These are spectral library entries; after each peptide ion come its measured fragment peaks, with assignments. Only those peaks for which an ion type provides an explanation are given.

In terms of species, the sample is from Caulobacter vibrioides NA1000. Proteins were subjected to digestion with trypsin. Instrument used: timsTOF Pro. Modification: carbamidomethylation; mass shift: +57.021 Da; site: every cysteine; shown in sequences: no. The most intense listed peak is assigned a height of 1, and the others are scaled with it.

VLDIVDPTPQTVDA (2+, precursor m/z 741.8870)
213.1580 | 0.336 [b2]; 328.1852 | 0.493 [b3]; 342.1996 | 0.134 [internal LDI]; 405.1967 | 0.098 [y4]; 413.2725 | 0.292 [a4]
426.2337 | 0.268 [internal PQTV]; 441.2693 | 0.943 [b4]; 443.2120 | 0.438 [internal DIVD]; 540.3403 | 1.000 [b5]; 541.2564 | 0.290 [internal PQTVD]
630.3072 | 0.748 [y6]; 637.3557 | 0.142 [b6-H2O]; 655.3698 | 0.715 [b6]; 825.4669 | 0.133 [a8]; 828.4127 | 0.720 [y8]
853.4669 | 0.985 [b8]; 943.4434 | 0.929 [y9]; 1078.5619 | 0.163 [b10]; 1161.6188 | 0.134 [b11-H2O]; 1179.6276 | 0.110 [b11]
1278.6903 | 0.244 [b12]
Probability: 0.99

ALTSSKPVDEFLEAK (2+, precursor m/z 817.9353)
373.2093 | 0.016 [b4]; 442.2329 | 0.028 [b5-H2O]; 460.2826 | 0.011 [y4]; 579.3212 | 0.012 [y10-H2O(2+)]; 589.3268 | 0.012 [y5-H2O]
607.3374 | 0.012 [y5]; 644.8391 | 0.011 [b12(2+)]; 736.3839 | 0.036 [y6]; 784.4520 | 0.015 [b8]; 808.9326 | 0.013 [parent-H2O(2+)]
809.4319 | 0.021 [parent-NH3(2+)]; 1047.5488 | 0.031 [y9]; 1450.7521 | 0.049 [y13]; 1634.8662 | 1.000 [parent]
Probability: 0.99